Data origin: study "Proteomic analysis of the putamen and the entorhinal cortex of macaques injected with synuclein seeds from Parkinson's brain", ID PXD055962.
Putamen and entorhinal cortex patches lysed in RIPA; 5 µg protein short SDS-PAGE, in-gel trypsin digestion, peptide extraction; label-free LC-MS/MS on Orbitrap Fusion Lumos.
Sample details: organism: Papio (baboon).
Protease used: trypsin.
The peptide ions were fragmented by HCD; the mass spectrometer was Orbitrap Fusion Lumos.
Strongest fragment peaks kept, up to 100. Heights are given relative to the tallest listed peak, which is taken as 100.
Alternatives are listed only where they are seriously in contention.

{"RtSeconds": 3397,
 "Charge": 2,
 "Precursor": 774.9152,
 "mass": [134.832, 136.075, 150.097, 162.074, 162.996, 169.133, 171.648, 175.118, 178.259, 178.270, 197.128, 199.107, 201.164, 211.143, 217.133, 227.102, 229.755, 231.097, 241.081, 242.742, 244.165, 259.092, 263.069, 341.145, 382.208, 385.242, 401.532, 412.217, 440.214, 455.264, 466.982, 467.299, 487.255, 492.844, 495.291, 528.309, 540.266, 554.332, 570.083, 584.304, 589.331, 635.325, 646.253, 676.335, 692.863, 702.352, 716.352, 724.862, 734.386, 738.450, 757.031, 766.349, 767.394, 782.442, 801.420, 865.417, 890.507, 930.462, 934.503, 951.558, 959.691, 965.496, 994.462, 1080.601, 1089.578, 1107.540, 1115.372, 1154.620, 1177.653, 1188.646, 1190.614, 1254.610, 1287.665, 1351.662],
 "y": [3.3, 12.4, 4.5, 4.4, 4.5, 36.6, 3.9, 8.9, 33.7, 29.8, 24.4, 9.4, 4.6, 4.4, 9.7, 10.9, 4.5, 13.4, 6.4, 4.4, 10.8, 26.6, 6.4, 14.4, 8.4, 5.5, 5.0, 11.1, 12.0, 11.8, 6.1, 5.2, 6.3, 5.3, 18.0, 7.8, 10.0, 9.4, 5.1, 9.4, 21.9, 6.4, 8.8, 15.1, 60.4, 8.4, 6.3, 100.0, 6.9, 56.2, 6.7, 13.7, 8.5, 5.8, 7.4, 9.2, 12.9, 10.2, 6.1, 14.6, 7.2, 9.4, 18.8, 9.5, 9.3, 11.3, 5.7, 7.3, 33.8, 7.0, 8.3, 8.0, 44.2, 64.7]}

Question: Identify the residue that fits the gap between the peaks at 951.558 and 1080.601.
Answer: The separation is 129.043, consistent with glutamate (E) at residue mass 129.043.

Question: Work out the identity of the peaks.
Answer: 244.165 is y2 | 528.309 is y5 | 738.450 is y7 | 951.558 is y9 | 1080.601 is y10 | 1177.653 is y11 | 589.331 is y11^2 | 259.092 is b2 | 241.081 is b2-H2O | 231.097 is a2 | 341.145 is internal-PEN | 382.208 is internal-PIGN | 440.214 is internal-PENV | 495.291 is internal-PIGNI

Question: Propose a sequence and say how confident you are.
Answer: EELPENVPIGNIPK
Estimated confidence: near certain, 99%
Probably mixed in: VPPFLEVTQQSM(ox)R (2+), giving 175.118 is y1 | 197.128 is b2 | 554.332 is b5 | 766.349 is y6 | 782.442 is b7 | 865.417 is y7 | 994.462 is y8 | 1107.540 is y9 | 1254.610 is y10 | 1351.662 is y11